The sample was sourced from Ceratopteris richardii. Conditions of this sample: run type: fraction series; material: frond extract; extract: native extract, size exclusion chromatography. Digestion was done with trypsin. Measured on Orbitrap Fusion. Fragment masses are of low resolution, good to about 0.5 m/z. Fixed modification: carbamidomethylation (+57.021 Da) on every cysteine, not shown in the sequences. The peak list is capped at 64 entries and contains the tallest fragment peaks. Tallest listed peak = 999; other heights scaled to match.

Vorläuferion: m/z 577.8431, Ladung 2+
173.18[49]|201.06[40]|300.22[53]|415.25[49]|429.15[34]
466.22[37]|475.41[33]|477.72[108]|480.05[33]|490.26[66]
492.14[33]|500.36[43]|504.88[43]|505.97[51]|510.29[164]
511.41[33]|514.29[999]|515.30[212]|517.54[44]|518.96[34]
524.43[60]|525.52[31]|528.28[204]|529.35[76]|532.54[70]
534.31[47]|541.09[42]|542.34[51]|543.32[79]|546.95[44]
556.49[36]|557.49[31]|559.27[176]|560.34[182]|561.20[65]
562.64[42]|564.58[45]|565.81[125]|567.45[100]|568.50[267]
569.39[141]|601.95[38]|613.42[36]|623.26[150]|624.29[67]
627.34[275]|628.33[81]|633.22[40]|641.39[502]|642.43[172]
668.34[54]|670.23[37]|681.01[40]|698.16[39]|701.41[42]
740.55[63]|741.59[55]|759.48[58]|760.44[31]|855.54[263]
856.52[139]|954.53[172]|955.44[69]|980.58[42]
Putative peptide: SLVDLLPEIR
Reliability: 99%
Formula: C52H91N13O16
Backbone bonds with an ion: 7 of 9
From protein: Mg-protoporphyrin IX chelatase (KP509_35G036500, A0A8T2QFQ5)
Protein positions: 130-139
Residues whose order the peaks leave open: P7-I9
Annotation:
| m/z | ion |
|---|---|
| 514.29 | y4 |
| 641.39 | b6 |
| 627.34 | y5 |
| 855.54 | y7 |
| 515.30 | y4+i |
| 528.28 | b5 |
| 642.43 | b6+i |
| 954.53 | y8 |
| 510.29 | b5-18 |
| 856.52 | y7+i |
| 477.72 | y8^2 |
| 628.33 | y5+i |
| 529.35 | b5+i |
| 955.44 | y8+i |
| 740.55 | y6 |
| 300.22 | b3 |
| 415.25 | b4 |
| 173.18 | a2 |
| 534.31 | y9^2 |
| 980.58 | b9 |
| 201.06 | b2 |
| 613.42 | a6 |
| 511.41 | b5-18+i |